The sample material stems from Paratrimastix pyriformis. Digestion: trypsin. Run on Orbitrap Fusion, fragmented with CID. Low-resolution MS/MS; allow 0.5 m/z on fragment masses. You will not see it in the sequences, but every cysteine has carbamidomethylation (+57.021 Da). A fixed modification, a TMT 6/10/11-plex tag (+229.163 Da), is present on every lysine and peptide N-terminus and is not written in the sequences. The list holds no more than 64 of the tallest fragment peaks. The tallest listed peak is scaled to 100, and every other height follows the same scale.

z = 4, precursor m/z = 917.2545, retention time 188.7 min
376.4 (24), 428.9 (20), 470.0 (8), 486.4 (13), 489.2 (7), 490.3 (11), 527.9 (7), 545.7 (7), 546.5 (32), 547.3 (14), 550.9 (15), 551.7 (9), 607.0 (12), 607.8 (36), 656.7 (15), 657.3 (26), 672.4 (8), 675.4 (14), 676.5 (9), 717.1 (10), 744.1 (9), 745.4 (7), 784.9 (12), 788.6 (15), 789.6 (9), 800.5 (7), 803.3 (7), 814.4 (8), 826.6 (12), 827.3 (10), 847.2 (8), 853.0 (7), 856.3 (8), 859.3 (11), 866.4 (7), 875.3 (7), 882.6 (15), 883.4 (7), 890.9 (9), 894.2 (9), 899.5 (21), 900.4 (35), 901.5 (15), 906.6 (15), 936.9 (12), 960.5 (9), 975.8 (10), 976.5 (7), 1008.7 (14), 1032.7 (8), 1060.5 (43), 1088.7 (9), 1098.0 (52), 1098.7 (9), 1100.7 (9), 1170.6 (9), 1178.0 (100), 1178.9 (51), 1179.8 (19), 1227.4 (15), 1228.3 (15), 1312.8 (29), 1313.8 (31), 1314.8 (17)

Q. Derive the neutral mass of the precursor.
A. The value is 3664.989 Da, the product of (m/z − 1.00728) and 4.

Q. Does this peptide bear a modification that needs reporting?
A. No reportable modification.

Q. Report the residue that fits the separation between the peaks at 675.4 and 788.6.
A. A gap of 113.2 fits leucine or isoleucine (L/I), residue mass 113.1.

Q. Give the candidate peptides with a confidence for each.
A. AVGSQAIDEIVPQLLDALDGENSELALEGLK [98%]

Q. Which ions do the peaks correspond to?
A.
| m/z | ion |
|---|---|
| 376.4 | y1 +K |
| 546.5 | y3 +GL |
| 675.4 | y4 +E |
| 788.6 | y5 +L |
| 859.3 | y14^2 |
| 1008.7 | y17^2 +LDA |
| 1178.0 | y20^2 +PQL |
| 1227.4 | y21^2 +V |
| 672.4 | b5 |
| 1100.7 | b9 |
| 1312.8 | b11 +IV |
| 882.6 | b15^2 |
| 975.8 | b17^2 +DA |
| 789.6 | y5 M+1 |

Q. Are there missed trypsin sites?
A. No missed cleavages.

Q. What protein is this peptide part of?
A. Stalled ribosome sensor GCN1-like HEAT repeats region domain-containing protein (PAPYR_2126, A0ABQ8UUW6), residues 342 to 372.